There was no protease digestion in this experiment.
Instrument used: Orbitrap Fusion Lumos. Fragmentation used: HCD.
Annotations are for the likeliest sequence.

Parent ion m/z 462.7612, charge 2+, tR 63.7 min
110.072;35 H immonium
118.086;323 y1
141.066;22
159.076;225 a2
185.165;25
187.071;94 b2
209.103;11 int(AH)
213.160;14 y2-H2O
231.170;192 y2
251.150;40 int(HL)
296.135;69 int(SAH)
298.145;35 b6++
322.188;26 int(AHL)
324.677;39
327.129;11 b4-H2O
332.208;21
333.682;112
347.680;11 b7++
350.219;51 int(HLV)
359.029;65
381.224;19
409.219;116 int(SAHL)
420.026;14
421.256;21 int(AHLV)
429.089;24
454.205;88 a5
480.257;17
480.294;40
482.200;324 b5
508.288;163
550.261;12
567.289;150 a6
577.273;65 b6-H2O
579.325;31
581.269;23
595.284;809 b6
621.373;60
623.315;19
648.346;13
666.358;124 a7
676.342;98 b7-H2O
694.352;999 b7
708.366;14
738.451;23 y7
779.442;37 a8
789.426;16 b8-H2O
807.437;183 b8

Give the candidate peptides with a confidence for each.
DASAHLVIV - 99%

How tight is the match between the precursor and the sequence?
Referenced to the computed m/z of 462.7611, the error is +0.2 ppm.

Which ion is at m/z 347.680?
Assignment for m/z 347.680: b7++, i.e. the first 7 residues (DASAHLV), charge 2+.

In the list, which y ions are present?
y1, y2 and y7.